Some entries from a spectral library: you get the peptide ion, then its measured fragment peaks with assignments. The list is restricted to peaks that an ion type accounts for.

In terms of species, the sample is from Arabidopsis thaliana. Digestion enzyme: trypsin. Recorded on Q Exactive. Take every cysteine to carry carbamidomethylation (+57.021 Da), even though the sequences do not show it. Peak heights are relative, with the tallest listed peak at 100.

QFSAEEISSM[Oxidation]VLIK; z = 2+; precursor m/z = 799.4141
346.143,31.4 [b3-NH3] 417.171,24.9 [b4-NH3] 472.344,19.4 [y4] 546.224,25.1 [b5-NH3]
619.391,16.6 [y5] 675.271,21.9 [b6-NH3] 729.455,31.3 [y7-CH4SO] 790.406,100.0 [parent-H2O 2+]
793.452,73.6 [y7] 906.537,66.8 [y8] 971.582,30.5 [y9-CH4SO] 1017.577,20.8 [y9-H2O]
1035.582,57.4 [y9] 1164.634,45.3 [y10] 1258.691,58.0 [y12-CH4SO] 1322.683,98.7 [y12]
Match confidence: high

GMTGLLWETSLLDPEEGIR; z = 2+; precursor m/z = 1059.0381
460.213,8.7 [b5] 474.264,6.5 [y4] 700.366,80.7 [y6] 815.388,16.2 [y7]
928.473,15.5 [y8] 1041.564,13.5 [y9] 1128.590,25.7 [y10] 1229.637,49.6 [y11]
1358.687,65.6 [y12] 1544.766,100.0 [y13] 1657.858,59.5 [y14]
Match confidence: high